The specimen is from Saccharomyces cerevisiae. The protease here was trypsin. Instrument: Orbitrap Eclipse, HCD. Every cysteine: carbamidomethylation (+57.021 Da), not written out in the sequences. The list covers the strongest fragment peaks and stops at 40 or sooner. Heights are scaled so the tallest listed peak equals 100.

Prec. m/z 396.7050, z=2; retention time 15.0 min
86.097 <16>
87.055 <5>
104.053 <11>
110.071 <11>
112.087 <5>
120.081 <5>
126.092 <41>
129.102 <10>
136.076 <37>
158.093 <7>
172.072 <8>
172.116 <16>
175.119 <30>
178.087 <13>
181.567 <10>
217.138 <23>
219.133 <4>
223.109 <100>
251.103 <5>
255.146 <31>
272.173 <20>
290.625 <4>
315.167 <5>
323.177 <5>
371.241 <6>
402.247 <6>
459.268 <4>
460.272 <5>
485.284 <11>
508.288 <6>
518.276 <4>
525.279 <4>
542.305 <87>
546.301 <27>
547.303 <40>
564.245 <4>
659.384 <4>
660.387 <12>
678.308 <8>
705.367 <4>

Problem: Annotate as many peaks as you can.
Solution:
m/z 175.119: y1 +R
m/z 272.173: y2 +P
m/z 371.241: y3 +V
m/z 485.284: y4 +N
m/z 542.305: y5 +G
m/z 705.367: y6 +Y
m/z 251.103: b2 +SY
m/z 158.093: y1-NH3
m/z 255.146: y2-NH3
m/z 525.279: y5-NH3
m/z 223.109: a2
m/z 172.072: int GN
m/z 87.055: immonium N
m/z 112.087: immonium R-NH3
m/z 136.076: immonium Y

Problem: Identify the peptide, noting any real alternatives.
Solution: SYGNVPR
Match confidence: almost certain, 99%

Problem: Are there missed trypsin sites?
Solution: No missed sites.

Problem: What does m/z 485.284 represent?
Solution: The signal at m/z 485.284 is annotated y4: the last 4 residues (NVPR), charge 1+.

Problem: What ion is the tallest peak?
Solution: The annotation at m/z 223.109 is a2, which stands for the first 2 residues (SY), charge 1+, minus CO.